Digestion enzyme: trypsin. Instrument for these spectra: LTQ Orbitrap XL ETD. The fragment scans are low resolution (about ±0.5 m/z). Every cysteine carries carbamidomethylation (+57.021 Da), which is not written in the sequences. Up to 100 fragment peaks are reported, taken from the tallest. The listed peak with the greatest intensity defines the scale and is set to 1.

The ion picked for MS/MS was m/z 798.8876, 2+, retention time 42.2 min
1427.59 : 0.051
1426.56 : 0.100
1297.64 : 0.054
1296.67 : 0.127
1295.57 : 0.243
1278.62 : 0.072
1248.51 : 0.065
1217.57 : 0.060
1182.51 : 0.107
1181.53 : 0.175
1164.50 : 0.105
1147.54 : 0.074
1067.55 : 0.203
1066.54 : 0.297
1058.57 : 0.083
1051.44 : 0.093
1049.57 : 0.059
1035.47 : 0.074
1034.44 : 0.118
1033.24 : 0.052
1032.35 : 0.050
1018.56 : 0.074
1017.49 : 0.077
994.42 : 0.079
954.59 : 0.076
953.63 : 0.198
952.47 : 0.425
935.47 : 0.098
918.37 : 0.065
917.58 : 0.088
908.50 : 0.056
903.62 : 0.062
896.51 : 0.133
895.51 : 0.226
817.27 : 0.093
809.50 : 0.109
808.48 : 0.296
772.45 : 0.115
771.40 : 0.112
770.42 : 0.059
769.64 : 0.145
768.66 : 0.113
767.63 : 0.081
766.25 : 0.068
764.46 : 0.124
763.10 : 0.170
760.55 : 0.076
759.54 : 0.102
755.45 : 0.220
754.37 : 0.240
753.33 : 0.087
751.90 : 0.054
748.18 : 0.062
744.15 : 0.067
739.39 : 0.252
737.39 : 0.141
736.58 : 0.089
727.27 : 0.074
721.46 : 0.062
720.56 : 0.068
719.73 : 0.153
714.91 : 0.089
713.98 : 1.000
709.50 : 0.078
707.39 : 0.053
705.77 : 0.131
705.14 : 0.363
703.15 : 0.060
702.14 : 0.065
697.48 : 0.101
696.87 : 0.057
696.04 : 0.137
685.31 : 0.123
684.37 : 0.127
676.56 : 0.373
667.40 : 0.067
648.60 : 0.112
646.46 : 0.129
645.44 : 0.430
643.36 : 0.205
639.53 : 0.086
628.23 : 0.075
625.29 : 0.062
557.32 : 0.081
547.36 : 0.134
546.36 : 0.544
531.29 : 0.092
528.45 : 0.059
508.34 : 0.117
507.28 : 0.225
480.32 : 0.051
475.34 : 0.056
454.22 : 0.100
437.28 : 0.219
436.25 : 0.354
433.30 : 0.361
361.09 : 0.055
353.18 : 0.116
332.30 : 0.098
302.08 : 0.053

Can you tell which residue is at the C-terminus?
K, lysine.

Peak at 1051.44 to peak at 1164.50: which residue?
The separation is 113.06, consistent with leucine or isoleucine (L/I) at residue mass 113.08.

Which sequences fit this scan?
1. AVMNDNGSYVLTGQK | confident, 99%

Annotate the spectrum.
332.30	y3
433.30	y4
546.36	y5
645.44	y6
808.48	y7
895.51	y8
952.47	y9
1066.54	y10
1181.53	y11
1295.57	y12
648.60	y12++
1426.56	y13
713.98	y13++
302.08	b3
531.29	b5
1051.44	b10
1164.50	b11
1049.57	y10-NH3
1278.62	y12-NH3
628.23	b6-NH3
684.37	b7-H2O
771.40	b8-H2O
1034.44	b10-NH3
1147.54	b11-NH3
1248.51	b12-NH3
935.47	y9-NH3 or b9-NH3
547.36	y5 iso1
646.46	y6 iso1
809.50	y7 iso1
896.51	y8 iso1
953.63	y9 iso1
1035.47	b10-NH3 iso1
1067.55	y10 iso1
1182.51	y11 iso1
1296.67	y12 iso1
1427.59	y13 iso1

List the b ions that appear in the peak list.
b3, b5, b10 and b11.

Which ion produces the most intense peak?
Peak m/z 713.98 -> y13++: the last 13 residues (MNDNGSYVLTGQK), charge 2+.